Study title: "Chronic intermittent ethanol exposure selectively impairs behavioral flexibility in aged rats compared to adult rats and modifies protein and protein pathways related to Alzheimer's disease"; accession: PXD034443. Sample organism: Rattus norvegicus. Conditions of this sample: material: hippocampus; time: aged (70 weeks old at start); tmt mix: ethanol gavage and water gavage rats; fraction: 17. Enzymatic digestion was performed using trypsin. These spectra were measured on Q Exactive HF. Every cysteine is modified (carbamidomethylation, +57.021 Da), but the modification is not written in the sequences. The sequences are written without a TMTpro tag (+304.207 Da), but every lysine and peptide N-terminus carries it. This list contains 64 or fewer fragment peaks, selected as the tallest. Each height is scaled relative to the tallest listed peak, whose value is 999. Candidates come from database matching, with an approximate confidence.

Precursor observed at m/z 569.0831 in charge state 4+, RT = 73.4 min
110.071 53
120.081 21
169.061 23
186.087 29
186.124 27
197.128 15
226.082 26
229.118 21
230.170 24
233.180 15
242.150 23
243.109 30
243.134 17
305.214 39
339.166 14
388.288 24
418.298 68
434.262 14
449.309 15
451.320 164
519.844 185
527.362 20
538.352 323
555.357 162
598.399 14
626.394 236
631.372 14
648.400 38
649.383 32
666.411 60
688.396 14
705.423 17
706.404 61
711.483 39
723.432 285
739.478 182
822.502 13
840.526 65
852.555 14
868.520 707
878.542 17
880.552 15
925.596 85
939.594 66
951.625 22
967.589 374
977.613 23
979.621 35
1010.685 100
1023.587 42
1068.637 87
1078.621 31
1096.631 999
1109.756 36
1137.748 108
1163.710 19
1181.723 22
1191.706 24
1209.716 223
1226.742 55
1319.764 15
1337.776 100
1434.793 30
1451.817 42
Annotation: y1 +K at 451.320, y2 +S at 538.352, y3 +Q at 666.411, y4 +G at 723.432, y5 +V at 822.502, b1 +I at 418.298, b2 +H at 555.357, b3 +A at 626.394, b4 +L at 739.478, b5 +E at 868.520, b6 +V at 967.589, b7 +E at 1096.631, b8 +L at 1209.716, b9 +Q at 1337.776, b10 +N at 1451.817, y3-H2O at 648.400, y3-NH3 at 649.383, y4-H2O at 705.423, y4-NH3 at 706.404, b7-H2O at 1078.621, b8-H2O at 1191.706, b9-H2O at 1319.764, b10-NH3 at 1434.793, a2 at 527.362, a3 at 598.399, a4 at 711.483, a5 at 840.526, a6 at 939.594, a7 at 1068.637, a8 at 1181.723, internal GQ at 186.087, internal EV at 229.118, internal LQ at 242.150, internal QN at 243.109, internal LE at 243.134, Imm-H at 110.071, tag ion at 305.214
Best match: IHALEVELQNVGQSK
Assignment confidence: 99%
Modifications: only the fixed ones | Chemical formula: C88[13C]14H171N23[15N]4O30 | Bond coverage: 14 of 14 | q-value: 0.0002 | Protein: Golgin A3 (Golga3, D3ZLD5) | Protein positions: 1040-1054 | Taxon: Rattus norvegicus | Residues whose order the peaks leave open: none